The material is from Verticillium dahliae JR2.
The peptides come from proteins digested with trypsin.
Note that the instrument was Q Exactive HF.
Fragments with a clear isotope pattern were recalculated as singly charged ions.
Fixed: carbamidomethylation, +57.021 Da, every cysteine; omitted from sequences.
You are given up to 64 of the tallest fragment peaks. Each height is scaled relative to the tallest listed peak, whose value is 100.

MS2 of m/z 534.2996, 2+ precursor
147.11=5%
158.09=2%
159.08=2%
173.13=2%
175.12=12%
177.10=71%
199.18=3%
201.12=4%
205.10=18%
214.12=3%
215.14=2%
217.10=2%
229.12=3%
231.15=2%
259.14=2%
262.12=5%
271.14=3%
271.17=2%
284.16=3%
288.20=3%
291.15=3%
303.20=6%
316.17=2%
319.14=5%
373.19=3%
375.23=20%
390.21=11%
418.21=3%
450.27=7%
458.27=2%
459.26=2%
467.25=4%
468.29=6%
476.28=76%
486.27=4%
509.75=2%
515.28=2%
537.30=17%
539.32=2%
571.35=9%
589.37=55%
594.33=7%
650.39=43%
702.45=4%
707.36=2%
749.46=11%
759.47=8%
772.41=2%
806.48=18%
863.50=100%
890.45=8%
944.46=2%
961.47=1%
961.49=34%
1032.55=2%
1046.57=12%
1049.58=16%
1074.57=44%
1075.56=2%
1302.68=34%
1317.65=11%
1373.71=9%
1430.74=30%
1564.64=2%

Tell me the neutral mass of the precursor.
(m/z − 1.00728) × 2 = 1066.585 Da.

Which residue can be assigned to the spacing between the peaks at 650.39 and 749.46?
The observed gap, 99.07, agrees with the residue mass of valine (V), 99.07.

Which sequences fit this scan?
1. GFGGVLSFGVK, 99%

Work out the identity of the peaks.
y1	147.11
LS-CO internal	173.13
a2	177.10
LS internal	201.12
b2	205.10
GGV internal	214.12
b3	262.12
a4	291.15
y3	303.20
b4	319.14
y7++	375.23
a5	390.21
b5	418.21
y4	450.27
y5	537.30
y6	650.39
y7	749.46
y8	806.48
y9	863.50